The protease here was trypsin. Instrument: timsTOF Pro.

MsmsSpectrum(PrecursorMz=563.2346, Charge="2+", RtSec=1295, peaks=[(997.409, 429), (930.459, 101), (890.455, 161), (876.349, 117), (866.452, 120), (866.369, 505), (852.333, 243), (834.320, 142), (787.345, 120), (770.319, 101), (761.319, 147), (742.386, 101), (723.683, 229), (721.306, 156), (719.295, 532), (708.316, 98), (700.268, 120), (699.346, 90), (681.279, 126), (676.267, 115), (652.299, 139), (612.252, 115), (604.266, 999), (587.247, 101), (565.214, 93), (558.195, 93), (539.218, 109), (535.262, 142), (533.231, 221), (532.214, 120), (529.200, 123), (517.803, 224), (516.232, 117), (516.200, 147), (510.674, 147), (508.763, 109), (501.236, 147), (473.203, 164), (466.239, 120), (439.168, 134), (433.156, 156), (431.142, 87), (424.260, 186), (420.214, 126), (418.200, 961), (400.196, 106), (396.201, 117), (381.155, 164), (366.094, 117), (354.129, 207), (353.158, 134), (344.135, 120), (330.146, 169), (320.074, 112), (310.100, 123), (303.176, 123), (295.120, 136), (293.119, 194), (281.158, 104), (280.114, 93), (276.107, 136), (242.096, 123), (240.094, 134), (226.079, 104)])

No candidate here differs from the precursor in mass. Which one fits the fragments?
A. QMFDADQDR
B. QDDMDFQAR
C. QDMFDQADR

A, peptide QMFDADQDR.

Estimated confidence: 0.99
Ion assignments: 604.27: y5, 418.20: y3, 719.30: y6, 866.37: y7, 997.41: y8, 533.23: y4, 516.20: y4-NH3, 242.10: b2-H2O, 400.20: y3-H2O, 587.25: y5-NH3